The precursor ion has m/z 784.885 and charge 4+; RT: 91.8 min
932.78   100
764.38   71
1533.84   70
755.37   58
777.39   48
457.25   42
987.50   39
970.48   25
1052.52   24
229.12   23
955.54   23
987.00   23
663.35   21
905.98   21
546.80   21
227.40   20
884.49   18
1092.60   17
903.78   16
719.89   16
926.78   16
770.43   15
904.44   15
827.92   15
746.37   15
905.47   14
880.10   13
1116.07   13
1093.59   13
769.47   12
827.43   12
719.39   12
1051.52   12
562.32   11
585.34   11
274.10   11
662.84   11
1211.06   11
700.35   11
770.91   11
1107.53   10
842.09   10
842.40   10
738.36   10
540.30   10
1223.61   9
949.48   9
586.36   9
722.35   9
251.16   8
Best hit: EVISADYEKEYGVDTLTMHADAIKPGQR
Match probability: 0.99
Runners-up: none close
Molecular formula: C136H214N36O47S | Theoretical neutral mass: 3135.5183 Da | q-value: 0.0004 | Protein: Adenine phosphoribosyltransferase (apt, Q04JH1) | Protein positions: 86-113 | Observed mass: 3135.511 Da
Ions assigned: 229.12 b2, 274.10 int SAD, 457.25 y4, 546.80 y10++, 585.34 y5, 662.84 y12++, 719.39 y13++, 719.89 y13++ 13C, 769.47 y7, 827.43 y15++, 884.49 y8, 905.47 y17++, 905.98 y17++ 13C, 955.54 y9, 987.00 y18++, 987.50 y18++ 13C, 1051.52 y19++, 1092.60 y10, 1211.06 b22-H2O++

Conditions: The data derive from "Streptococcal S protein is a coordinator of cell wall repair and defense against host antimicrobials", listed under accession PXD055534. Origin (species): Streptococcus pneumoniae D39. The study examines how the conserved streptococcal S protein (Ess) coordinates cell wall repair and modification in Streptococcus pneumoniae. Proteins interacting with the S protein were identified by GFP-Trap pull-down of a GFP-Ess fusion strain compared with a strain expressing GFP alone as a negative control, followed by LC-MS/MS. The digesting enzyme was trypsin. The measurements were made on Orbitrap Exploris 480.